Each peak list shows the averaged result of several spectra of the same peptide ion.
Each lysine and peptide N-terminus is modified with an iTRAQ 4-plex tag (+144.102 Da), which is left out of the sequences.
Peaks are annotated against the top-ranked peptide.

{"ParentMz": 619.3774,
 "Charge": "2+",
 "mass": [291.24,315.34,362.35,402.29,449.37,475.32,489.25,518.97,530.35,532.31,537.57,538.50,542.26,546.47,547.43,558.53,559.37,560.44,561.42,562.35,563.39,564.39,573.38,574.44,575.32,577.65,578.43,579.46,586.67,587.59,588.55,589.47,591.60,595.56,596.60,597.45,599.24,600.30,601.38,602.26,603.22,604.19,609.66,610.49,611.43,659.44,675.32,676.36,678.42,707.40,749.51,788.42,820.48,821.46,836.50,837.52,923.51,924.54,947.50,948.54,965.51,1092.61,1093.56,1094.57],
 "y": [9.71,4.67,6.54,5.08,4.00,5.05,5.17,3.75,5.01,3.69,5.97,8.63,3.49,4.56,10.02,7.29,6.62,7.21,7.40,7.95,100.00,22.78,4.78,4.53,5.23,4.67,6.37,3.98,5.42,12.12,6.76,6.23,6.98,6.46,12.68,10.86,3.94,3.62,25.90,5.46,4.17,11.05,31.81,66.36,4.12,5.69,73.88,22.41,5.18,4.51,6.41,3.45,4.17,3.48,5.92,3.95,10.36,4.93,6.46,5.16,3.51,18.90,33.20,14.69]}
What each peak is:
291.24	y(1)
563.39	y(2)
678.42	y(3)
749.51	y(4)
836.50	y(5)
923.51	y(6)
315.34	b(2)
402.29	b(3)
489.25	b(4)
560.44	b(5)
675.32	b(6)
947.50	b(7)
542.26	b(5)-H2O
532.31	a(5)
610.49	prec-H2O^2+
564.39	y(2) M+1
676.36	b(6) M+1
837.52	y(5) M+1
924.54	y(6) M+1
Suggested sequence: GLSSADKK [99%]
PTMs: only the fixed ones; Molecular formula: C45[13C]9H96N13[15N]3O16; Backbone bonds with an ion: 6 of 7; Source protein: Polyprotein of EF-Ts, chloroplastic (PETs, Q9SZD6); Order taken from the database: G1-L2

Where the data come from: Sample organism: Arabidopsis thaliana. Ion dissociation was performed by CID. Fragment m/z values are accurate only to about 0.5.